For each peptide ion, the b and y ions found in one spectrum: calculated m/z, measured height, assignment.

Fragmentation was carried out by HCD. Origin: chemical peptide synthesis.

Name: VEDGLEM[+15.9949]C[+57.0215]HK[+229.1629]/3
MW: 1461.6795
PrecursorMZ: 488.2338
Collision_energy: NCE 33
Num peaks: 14
229.118 32 b2+
257.171 2 y2++
337.186 6 y3++
344.145 4 b3+
376.276 27 y1+
410.704 19 y4++
475.225 22 y5++
513.335 21 y2+
531.767 9 y6++
560.278 45 y7++
617.792 100 y8++
682.313 37 y9++
820.401 4 y4+
949.443 3 y5+

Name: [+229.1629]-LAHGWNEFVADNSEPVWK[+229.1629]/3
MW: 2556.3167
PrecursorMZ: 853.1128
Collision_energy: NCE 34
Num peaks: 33
276.179 2 b3++
304.690 3 b4++
343.254 5 b1+
376.276 32 y1+
379.742 12 y4++
397.729 7 b5++
414.291 8 b2+
454.751 31 b6++
519.272 100 b7++
551.350 17 b3+
562.355 53 y2+
592.806 63 b8++
608.372 10 b4+
642.340 27 b9++
661.423 10 y3+
677.859 9 b10++
735.372 13 b11++
758.476 93 y4+
792.394 4 b12++
794.451 11 b5+
835.910 2 b13++
887.519 10 y5+
900.431 2 b14++
908.494 6 b6+
974.551 7 y6+
1037.537 13 b7+
1088.594 5 y7+
1184.605 11 b8+
1203.621 7 y8+
1274.658 7 y9+
1283.673 9 b9+
1354.711 4 b10+
1469.737 2 b11+

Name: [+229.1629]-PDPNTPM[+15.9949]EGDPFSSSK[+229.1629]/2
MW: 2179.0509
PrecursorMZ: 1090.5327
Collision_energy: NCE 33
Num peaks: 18
376.276 8 y1+
442.250 100 b2+
463.308 6 y2+
539.303 2 b3+
550.340 6 y3+
637.372 8 y4+
653.346 6 b4+
713.840 2 y11++
754.393 13 b5+
784.440 1 y5+
881.493 69 y6+
996.520 2 y7+
1053.541 5 y8+
1127.524 1 b8+
1182.584 2 y9+
1299.572 6 b10+
1426.672 2 y11+
1738.816 2 y14+

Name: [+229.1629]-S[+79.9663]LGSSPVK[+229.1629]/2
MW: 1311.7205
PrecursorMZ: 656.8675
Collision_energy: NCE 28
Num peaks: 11
376.276 100 y1+
397.169 54 b1+
475.344 6 y2+
567.274 13 b3+
572.397 82 y3+
659.429 42 y4+
741.338 12 b5+
746.461 19 y5+
803.482 40 y6+
916.567 37 y7+
937.459 13 b7+

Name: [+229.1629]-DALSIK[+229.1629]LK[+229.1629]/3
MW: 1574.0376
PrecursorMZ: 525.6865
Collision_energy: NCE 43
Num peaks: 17
345.197 100 b1+
376.276 97 y1+
416.234 80 b2+
423.812 22 y3++
480.355 12 y4++
489.360 73 y2+
523.871 43 y5++
529.318 64 b3+
543.850 47 b6++
580.413 26 y6++
600.392 18 b7++
615.931 58 y7++
616.350 65 b4+
729.434 25 b5+
846.618 14 y3+
959.702 6 y4+
1046.734 9 y5+

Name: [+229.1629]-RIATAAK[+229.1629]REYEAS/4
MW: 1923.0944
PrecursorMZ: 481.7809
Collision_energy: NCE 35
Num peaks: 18
106.050 100 y1+
177.087 50 y2+
193.639 88 b1++
285.700 21 b3++
336.224 17 b4++
371.742 25 b5++
386.271 12 b1+
390.929 46 b7+++
407.261 8 b6++
442.963 12 b8+++
485.977 21 b9+++
583.346 67 b11+++
591.819 25 y8++
607.025 17 b12+++
627.338 58 y9++
677.862 67 y10++
713.380 21 y11++
769.922 25 y12++

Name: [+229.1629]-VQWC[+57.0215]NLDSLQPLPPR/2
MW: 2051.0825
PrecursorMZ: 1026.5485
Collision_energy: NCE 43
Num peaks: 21
175.119 45 y1+
272.172 14 y2+
329.239 99 b1+
369.224 72 y3+
457.297 100 b2+
482.309 6 y4+
579.361 32 y5+
643.377 27 b3+
707.420 6 y6+
803.407 17 b4+
820.504 4 y7+
907.536 70 y8+
917.450 28 b5+
1022.563 8 y9+
1030.534 8 b6+
1135.647 4 y10+
1145.561 18 b7+
1232.593 13 b8+
1249.690 7 y11+
1345.677 4 b9+
1409.721 4 y12+

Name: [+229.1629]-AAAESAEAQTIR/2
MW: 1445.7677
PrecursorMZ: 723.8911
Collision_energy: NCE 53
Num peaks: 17
175.119 100 y1+
288.203 19 y2+
301.207 98 b1+
372.244 76 b2+
389.251 9 y3+
443.282 55 b3+
517.309 2 y4+
572.324 59 b4+
588.346 15 y5+
659.356 54 b5+
717.389 2 y6+
730.393 24 b6+
788.426 1 y7+
859.436 18 b7+
875.458 4 y8+
930.473 2 b8+
1075.538 1 y10+